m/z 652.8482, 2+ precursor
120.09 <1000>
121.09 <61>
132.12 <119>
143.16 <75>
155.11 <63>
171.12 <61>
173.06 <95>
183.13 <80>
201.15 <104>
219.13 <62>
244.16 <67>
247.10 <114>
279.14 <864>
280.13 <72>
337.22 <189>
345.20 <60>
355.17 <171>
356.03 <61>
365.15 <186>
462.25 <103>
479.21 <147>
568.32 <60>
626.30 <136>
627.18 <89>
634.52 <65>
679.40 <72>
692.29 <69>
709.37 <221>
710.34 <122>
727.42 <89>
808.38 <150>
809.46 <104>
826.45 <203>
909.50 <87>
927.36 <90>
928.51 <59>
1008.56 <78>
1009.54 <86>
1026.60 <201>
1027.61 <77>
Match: EAPGPINFTVFL
Estimated probability: 99%
Theoretical neutral mass: 1303.6812 Da; Mass error: +0.5 ppm; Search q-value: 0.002; Observed mass: 1303.682 Da
Fragment assignments: 120.09 = imm F | 132.12 = y1 | 173.06 = a2 | 183.13 = b2-H2O | 201.15 = b2 | 279.14 = y2 | 337.22 = b4-H2O | 355.17 = b4 | 462.25 = y4-NH3 | 479.21 = y4 | 626.30 = y5 | 679.40 = b7 | 808.38 = b8-H2O | 826.45 = b8 | 909.50 = b9-H2O | 927.36 = b9 | 928.51 = b9 isotope | 1008.56 = b10-H2O | 1009.54 = b10-NH3 | 1026.60 = b10 | 1027.61 = b10 isotope

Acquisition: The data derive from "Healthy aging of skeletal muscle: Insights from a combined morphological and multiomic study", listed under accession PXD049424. Sample origin: Homo sapiens. Recorded for this sample: material: skeletal muscle biopsy; clinical group: healthy (no neuromuscular disorder); extract: whole tissue protein lysate, tryptic digest. The proteins underwent trypsin digestion. Fragmentation by HCD; spectra measured on Orbitrap Fusion Lumos. Fragment m/z values are accurate only to about 0.5.